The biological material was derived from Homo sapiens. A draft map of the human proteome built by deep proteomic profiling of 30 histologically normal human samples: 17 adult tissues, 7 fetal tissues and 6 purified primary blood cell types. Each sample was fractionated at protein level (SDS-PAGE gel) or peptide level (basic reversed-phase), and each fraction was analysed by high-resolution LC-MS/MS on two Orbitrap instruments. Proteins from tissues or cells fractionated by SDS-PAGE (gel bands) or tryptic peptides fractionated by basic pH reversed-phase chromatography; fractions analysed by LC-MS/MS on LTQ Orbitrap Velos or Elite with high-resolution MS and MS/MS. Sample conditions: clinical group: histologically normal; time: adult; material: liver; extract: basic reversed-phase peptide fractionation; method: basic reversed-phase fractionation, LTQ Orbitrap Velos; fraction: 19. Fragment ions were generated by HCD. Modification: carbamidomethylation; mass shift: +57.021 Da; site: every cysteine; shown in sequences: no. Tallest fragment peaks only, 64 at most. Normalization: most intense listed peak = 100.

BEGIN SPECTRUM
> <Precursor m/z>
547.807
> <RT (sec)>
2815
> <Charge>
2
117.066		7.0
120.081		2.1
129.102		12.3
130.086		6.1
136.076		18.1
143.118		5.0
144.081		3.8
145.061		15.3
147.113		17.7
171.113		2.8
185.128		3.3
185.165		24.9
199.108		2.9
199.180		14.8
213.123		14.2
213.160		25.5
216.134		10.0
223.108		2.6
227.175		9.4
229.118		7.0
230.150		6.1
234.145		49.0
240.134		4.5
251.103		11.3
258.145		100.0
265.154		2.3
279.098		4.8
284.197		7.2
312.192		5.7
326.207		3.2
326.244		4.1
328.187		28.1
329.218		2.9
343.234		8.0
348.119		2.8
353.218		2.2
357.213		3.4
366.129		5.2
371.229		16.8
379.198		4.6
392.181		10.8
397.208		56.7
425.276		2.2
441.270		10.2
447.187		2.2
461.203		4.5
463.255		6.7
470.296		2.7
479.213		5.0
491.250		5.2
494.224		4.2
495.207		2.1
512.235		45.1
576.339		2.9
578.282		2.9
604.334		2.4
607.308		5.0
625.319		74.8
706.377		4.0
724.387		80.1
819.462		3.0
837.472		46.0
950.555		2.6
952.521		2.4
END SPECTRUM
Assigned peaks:
ion	m/z
y1	147.11
y2	234.15
y3	397.21
y4	512.24
y5	625.32
y6	724.39
y7	837.47
y8	950.56
b2	145.06
b3	258.15
b4	371.23
b5	470.30
y1-H2O	129.10
y1-NH3	130.09
y2-H2O	216.13
y3-H2O	379.20
y4-H2O	494.22
y4-NH3	495.21
y5-H2O	607.31
y6-H2O	706.38
y7-H2O	819.46
b3-H2O	240.13
b4-H2O	353.22
a2	117.07
a3	230.15
a4	343.23
int(GL-CO)	143.12
int(GL)	171.11
int(LV-CO)	185.17
int(LL-CO)	199.18
int(LV)	213.16
int(YS-CO)	223.11
int(LL)	227.18
int(LD)	229.12
int(YS)	251.10
int(DY)	279.10
int(GLL)	284.20
int(LLV)	326.24
int(VLD)	328.19
int(DYS-H2O)	348.12
int(DYS)	366.13
int(LDY)	392.18
int(LVLD)	441.27
int(LDYS)	479.21
int(VLDY)	491.25
Y immonium	136.08
Peptide candidates:
1. SGLLVLDYSK	near certain, 99%
PTMs: none; Elemental formula: C50H83N11O16; Calculated mass: 1093.6019 Da; Intensity explained: 92%; Protein: Carbamoyl-phosphate synthase [ammonia], mitochondrial (CPS1, P31327); Residues: 129-138; Organism: Homo sapiens; Observed mass: 1093.599 Da; Order not fixed by the main ion series: S1-G2